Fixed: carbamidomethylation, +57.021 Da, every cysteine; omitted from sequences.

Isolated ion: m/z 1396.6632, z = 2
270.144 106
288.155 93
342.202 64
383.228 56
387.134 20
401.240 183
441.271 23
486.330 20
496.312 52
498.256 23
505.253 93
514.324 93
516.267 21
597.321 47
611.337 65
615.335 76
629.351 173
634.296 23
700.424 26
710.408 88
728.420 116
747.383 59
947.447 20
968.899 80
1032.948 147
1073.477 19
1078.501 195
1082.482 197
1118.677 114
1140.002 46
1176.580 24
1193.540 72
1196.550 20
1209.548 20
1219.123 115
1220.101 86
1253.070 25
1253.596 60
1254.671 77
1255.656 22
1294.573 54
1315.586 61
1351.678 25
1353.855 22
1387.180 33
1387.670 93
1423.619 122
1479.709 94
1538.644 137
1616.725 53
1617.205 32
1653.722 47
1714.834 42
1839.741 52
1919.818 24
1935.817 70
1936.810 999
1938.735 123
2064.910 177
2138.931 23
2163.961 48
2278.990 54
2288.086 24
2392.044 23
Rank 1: SSILLDVKPWDDETDMAQ[Deamidated]LEACVR
Assignment confidence: 99%
Next best: -
Modified residues: deamidation on Q18 | Calculated mass: 2791.3044 Da | Precursor error: +2.6 ppm | Share of listed intensity explained: 77% | Cleavages seen: 16 of 23 | Protein match: Elongation factor 1-delta (EEF1D, P29692) | Position in protein: 196-219 | Organism: Homo sapiens | Stretches of unproven order: S1-I3, W10-D11, A17-Q18, A21-R24
Fragment matches: 270.144 = b3-H2O, 288.155 = b3, 342.202 = internal LLD, 383.228 = b4-H2O, 401.240 = b4, 441.271 = internal LLDV, 486.330 = a5, 496.312 = b5-H2O, 505.253 = y4, 514.324 = b5, 611.337 = b6-H2O, 629.351 = b6, 634.296 = y5, 700.424 = a7, 710.408 = b7-H2O, 728.420 = b7, 747.383 = y6, 947.447 = y8, 968.899 = y16^2, 1032.948 = y17^2, 1073.477 = y18-H2O^2, 1078.501 = y9, 1082.482 = y18^2, 1140.002 = y19^2, 1193.540 = y10, 1196.550 = y20^2, 1253.070 = y21^2, 1254.671 = b11, 1294.573 = y11, 1351.678 = b12-H2O, 1387.670 = precursor-H2O^2, 1423.619 = y12, 1538.644 = y13, 1714.834 = b15, 1839.741 = y15, 1936.810 = y16, 2064.910 = y17, 2163.961 = y18, 2278.990 = y19, 2288.086 = b20, 2392.044 = y20

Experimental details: Material from Homo sapiens was analysed. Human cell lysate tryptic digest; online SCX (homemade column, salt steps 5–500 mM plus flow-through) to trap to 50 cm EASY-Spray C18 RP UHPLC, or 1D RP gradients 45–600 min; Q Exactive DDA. Sample conditions: run type: fraction series; material: cell lysate tryptic digest; method: 2D SCX-RP UHPLC-MS/MS, long gradients; fraction: SCX 50 mM salt step. Proteolysis: trypsin. Fragmentation | HCD.